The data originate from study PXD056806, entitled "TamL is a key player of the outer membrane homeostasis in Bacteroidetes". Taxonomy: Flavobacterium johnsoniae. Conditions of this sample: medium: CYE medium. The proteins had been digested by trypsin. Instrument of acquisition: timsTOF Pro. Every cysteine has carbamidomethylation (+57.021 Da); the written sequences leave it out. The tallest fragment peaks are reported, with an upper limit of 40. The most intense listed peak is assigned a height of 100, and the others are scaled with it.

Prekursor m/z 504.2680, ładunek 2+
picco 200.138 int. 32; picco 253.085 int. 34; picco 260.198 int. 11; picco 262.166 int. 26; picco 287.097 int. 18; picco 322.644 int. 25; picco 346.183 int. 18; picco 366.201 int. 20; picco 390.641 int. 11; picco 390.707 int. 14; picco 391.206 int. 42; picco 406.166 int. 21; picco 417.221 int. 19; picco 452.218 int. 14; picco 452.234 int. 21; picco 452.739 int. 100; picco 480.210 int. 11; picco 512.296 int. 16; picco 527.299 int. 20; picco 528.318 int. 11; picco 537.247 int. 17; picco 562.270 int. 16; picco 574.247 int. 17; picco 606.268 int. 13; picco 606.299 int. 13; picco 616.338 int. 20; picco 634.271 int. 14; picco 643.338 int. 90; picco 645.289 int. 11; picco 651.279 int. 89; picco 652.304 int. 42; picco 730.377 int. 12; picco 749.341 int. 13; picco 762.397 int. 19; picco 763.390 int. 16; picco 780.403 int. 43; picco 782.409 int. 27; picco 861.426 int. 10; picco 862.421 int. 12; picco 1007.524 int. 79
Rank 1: NLHDGNPIK (confidence 99%)
PTMs: none | Precursor mass error: +1.8 ppm | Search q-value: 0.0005 | From protein: Phosphoenolpyruvate carboxylase (SAMN05444388_11547, A0A1M5UYW8) | Protein's organism: Flavobacterium johnsoniae | Precursor neutral mass: 1006.521 Da | Residues the ladder does not order: N1-L2
Explained peaks:
picco 200.138 int. 32 = a2; picco 253.085 int. 34 = unknown; picco 260.198 int. 11 = y2; picco 262.166 int. 26 = unknown; picco 287.097 int. 18 = unknown; picco 322.644 int. 25 = unknown; picco 346.183 int. 18 = unknown; picco 366.201 int. 20 = unknown; picco 390.641 int. 11 = unknown; picco 390.707 int. 14 = y7^2; picco 391.206 int. 42 = unknown; picco 406.166 int. 21 = unknown; picco 417.221 int. 19 = unknown; picco 452.218 int. 14 = unknown; picco 452.234 int. 21 = unknown; picco 452.739 int. 100 = unknown; picco 480.210 int. 11 = unknown; picco 512.296 int. 16 = unknown; picco 527.299 int. 20 = unknown; picco 528.318 int. 11 = y5; picco 537.247 int. 17 = b5; picco 562.270 int. 16 = unknown; picco 574.247 int. 17 = unknown; picco 606.268 int. 13 = unknown; picco 606.299 int. 13 = unknown; picco 616.338 int. 20 = unknown; picco 634.271 int. 14 = b6-NH3; picco 643.338 int. 90 = y6; picco 645.289 int. 11 = unknown; picco 651.279 int. 89 = b6; picco 652.304 int. 42 = unknown; picco 730.377 int. 12 = unknown; picco 749.341 int. 13 = unknown; picco 762.397 int. 19 = y7-H2O; picco 763.390 int. 16 = y7-NH3; picco 780.403 int. 43 = y7; picco 782.409 int. 27 = unknown; picco 861.426 int. 10 = b8; picco 862.421 int. 12 = unknown; picco 1007.524 int. 79 = unknown